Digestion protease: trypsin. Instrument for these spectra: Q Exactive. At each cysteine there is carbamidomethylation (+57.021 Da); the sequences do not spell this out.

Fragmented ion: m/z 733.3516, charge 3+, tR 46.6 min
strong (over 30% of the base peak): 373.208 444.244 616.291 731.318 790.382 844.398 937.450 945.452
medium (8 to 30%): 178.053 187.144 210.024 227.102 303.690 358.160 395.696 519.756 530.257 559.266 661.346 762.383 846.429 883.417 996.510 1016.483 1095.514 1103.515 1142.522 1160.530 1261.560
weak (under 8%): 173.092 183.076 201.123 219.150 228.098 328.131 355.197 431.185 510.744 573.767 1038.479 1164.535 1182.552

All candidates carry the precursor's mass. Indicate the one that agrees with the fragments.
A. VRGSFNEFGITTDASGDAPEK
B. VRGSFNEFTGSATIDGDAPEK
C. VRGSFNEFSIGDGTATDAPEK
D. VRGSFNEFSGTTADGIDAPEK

VRGSFNEFTGSATIDGDAPEK, option B.

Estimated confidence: 99%
Interpreted peaks: {"173.092": "internal AT", "227.102": "internal PE", "355.197": "y3-H2O", "373.208": "y3", "395.696": "b7²⁺", "444.244": "y4", "510.744": "b9-H2O²⁺", "519.756": "b9²⁺", "559.266": "y5", "616.291": "y6", "661.346": "b6", "731.318": "y7", "762.383": "a7", "790.382": "b7", "844.398": "y8", "937.450": "b8", "945.452": "y9", "1016.483": "y10", "1095.514": "b10", "1103.515": "y11", "1142.522": "y12-H2O", "1160.530": "y12", "1164.535": "b11-H2O", "1182.552": "b11"}